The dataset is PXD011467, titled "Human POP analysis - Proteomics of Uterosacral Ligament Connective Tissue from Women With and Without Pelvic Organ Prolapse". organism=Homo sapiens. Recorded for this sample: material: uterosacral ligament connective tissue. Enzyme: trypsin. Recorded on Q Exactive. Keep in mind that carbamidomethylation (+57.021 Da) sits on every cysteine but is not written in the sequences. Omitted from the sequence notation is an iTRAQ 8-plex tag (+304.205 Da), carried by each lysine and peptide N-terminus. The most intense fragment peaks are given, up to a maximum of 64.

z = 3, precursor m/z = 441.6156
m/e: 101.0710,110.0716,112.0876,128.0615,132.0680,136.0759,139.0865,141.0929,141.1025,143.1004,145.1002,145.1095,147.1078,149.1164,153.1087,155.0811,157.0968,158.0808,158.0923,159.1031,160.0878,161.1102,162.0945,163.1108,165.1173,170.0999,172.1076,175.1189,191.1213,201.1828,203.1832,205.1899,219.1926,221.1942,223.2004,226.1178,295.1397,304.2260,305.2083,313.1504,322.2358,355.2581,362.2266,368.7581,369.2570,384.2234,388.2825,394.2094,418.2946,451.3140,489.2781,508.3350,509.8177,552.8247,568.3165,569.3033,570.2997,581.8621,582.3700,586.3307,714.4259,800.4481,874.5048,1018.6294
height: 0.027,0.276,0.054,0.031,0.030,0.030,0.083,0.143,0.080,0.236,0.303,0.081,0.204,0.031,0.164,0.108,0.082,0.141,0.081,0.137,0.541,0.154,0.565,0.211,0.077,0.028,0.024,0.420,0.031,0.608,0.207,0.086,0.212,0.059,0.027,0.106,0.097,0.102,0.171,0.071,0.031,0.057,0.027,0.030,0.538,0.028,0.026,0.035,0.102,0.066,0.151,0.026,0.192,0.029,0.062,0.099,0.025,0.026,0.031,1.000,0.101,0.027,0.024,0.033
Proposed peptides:
- KPGASVR: 75%
- KPAATAR: 10%
Neutral mass: 1321.825 Da
Peak annotations (top candidate):
| m/z | ion |
|---|---|
| 586.33 | y6 |
| 369.26 | b1++ |
| 175.12 | y1 |
| 489.28 | y5 |
| 226.12 | PGA internal |
| 569.30 | y6-NH3 |
| 158.09 | y1-NH3 |
| 313.15 | PGAS internal |
| 568.32 | y6-H2O |
| 112.09 | immonium R-NH3 |
| 172.11 | y3-H2O++ |